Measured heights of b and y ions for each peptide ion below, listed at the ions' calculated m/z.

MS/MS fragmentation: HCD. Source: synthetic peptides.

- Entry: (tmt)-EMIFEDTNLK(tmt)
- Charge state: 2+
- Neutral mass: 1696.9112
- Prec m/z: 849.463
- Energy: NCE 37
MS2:
[359.213,83](b1) [376.276,59](y1) [489.360,25](y2) [490.253,100](b2) [603.337,57](b3) [704.450,56](y4) [750.406,28](b4) [819.477,23](y5) [879.448,23](b5) [948.520,20](y6)
[994.475,50](b6) [1095.588,40](y7) [1208.672,14](y8) [1209.566,20](b8) [1322.650,12](b9) [1339.713,13](y9)

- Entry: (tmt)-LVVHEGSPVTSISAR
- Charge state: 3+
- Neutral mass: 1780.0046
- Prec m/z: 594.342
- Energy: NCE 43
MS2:
[175.119,30](y1) [246.156,5](y2) [333.188,5](y3) [339.729,25](b4^2) [343.254,34](b1) [404.250,12](b5^2) [432.761,13](b6^2) [442.323,73](b2) [446.272,4](y4) [476.277,4](b7^2)
[533.304,10](y5) [541.391,100](b3) [634.352,27](y6) [678.450,7](b4) [733.420,10](y7) [807.493,2](b5) [830.473,21](y8) [864.514,2](b6) [917.505,4](y9) [974.527,13](y10)
[1103.569,5](y11)

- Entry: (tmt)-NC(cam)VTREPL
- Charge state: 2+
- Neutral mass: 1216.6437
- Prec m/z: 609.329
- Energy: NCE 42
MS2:
[132.102,13](y1) [229.155,100](y2) [344.213,36](b1) [430.734,71](b5^2) [495.255,29](b6^2) [504.244,64](b2) [514.298,6](y4) [543.782,12](b7^2) [603.312,46](b3) [615.346,7](y5)
[704.360,37](b4) [714.414,15](y6) [874.445,18](y7) [989.504,7](b6)

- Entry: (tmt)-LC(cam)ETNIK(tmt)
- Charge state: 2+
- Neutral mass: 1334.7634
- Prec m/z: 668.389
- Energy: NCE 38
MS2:
[343.254,45](b1) [376.276,100](y1) [489.360,30](y2) [503.285,23](b2) [603.403,24](y3) [632.328,31](b3) [704.450,22](y4) [733.375,21](b4) [833.493,16](y5) [847.418,44](b5)
[960.502,28](b6) [993.524,27](y6)

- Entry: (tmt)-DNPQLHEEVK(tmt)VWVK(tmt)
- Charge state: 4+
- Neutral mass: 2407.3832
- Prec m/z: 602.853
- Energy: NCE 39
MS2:
[345.197,19](b1) [376.276,41](y1) [459.240,100](b2) [467.751,18](b6^2) [475.344,28](y2) [532.272,17](b7^2) [537.992,15](y9^3) [550.307,14](b10^3) [556.293,8](b3) [559.379,24](y5^2)
[575.687,1](y10^3) [583.330,9](b11^3) [596.793,18](b8^2) [608.913,25](y6^2) [645.356,3](b12^3) [646.328,5](b9^2) [650.724,2](y12^3) [661.423,33](y3) [673.434,42](y7^2) [678.379,2](b13^3)
[684.351,67](b4) [737.955,61](y8^2) [760.492,15](y4) [797.435,39](b5) [806.485,30](y9^2) [863.027,8](y10^2) [934.494,1](b6)

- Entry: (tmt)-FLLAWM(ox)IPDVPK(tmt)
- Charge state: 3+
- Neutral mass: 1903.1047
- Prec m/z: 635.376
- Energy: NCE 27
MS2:
[237.168,7](y2^2) [376.276,6](y1) [392.742,58](y5^2) [449.284,7](y6^2) [473.328,95](y2) [572.397,17](y3) [603.407,7](b3) [674.444,34](b4) [687.424,8](y4) [784.477,100](y5)
[860.523,24](b5) [897.561,11](y6) [1007.559,39](b6) [1120.643,29](b7)

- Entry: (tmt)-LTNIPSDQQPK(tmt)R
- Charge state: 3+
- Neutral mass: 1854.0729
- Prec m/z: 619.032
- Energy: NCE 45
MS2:
[175.119,33](y1) [315.218,5](y3^2) [343.254,36](b1) [379.248,2](y4^2) [443.277,28](y5^2) [444.302,30](b2) [500.790,2](y6^2) [532.377,1](y2) [558.345,100](b3) [592.833,13](y8^2)
[629.430,14](y3) [649.375,3](y9^2) [671.429,34](b4) [756.920,3](y11^2) [757.488,2](y4) [855.514,2](b6) [885.547,19](y5) [970.541,11](b7) [1000.574,4](y6) [1087.606,6](y7)
[1098.599,2](b8) [1184.658,43](y8) [1226.658,3](b9) [1297.743,2](y9)

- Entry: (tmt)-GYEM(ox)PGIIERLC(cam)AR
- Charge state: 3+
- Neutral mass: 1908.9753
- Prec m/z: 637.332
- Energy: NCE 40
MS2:
[175.119,58](y1) [246.156,9](y2) [287.192,20](b1) [338.190,29](y5^2) [402.711,4](y6^2) [406.187,13](y3) [450.255,42](b2) [459.253,7](y7^2) [515.795,4](y8^2) [519.271,33](y4)
[544.306,2](y9^2) [579.298,100](b3) [592.832,44](y10^2) [675.372,5](y5) [726.333,20](b4) [804.414,4](y6) [880.407,7](b6) [917.499,2](y7) [993.491,2](b7) [1030.583,2](y8)
[1087.604,2](y9) [1184.657,5](y10)